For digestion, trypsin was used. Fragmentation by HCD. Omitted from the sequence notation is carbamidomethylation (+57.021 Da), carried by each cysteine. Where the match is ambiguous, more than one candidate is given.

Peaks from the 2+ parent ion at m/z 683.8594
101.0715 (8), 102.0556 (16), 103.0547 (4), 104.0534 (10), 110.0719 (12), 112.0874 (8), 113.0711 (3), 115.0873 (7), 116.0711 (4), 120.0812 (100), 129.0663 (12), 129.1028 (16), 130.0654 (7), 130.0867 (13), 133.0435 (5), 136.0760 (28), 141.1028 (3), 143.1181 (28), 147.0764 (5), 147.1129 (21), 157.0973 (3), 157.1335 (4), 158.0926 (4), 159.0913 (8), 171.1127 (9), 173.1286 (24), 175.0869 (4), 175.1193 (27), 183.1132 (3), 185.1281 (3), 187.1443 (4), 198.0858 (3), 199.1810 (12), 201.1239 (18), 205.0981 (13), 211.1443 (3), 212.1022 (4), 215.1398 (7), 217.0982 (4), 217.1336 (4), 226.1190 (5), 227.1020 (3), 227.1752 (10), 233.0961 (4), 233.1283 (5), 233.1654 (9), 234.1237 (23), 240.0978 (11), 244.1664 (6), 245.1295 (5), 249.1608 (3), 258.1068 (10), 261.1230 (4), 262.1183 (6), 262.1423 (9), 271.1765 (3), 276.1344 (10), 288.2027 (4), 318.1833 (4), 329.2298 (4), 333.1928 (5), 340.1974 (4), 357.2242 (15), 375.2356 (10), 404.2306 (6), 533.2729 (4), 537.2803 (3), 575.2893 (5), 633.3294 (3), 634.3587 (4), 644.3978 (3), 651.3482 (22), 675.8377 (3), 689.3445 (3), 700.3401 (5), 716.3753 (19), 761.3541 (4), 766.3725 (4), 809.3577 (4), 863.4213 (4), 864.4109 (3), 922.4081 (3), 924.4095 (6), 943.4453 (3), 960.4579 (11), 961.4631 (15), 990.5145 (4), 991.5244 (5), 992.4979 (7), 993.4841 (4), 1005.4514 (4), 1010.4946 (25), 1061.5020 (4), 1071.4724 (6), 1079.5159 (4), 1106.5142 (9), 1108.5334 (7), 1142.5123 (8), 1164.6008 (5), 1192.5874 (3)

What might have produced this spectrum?
SLRPFDFESIR
Estimated probability: 99%

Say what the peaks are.
120.0812 imm. F
175.1193 y1
1010.4946 y8
173.1286 a2
651.3482 y5
716.3753 b6
201.1239 b2
102.0556 imm. E
357.2242 b3
375.2356 y3
112.0874 imm. R-NH3
1164.6008 a10
575.2893 y9-NH3++
158.0926 y1-NH3
288.2027 y2
766.3725 y6
1079.5159 b9
329.2298 a3
340.1974 b3-NH3
1061.5020 b9-H2O
271.1765 y2-NH3
183.1132 b2-H2O
633.3294 y5-H2O
1192.5874 b10

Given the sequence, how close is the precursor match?
Error +0.1 ppm vs. calculated m/z 683.8593.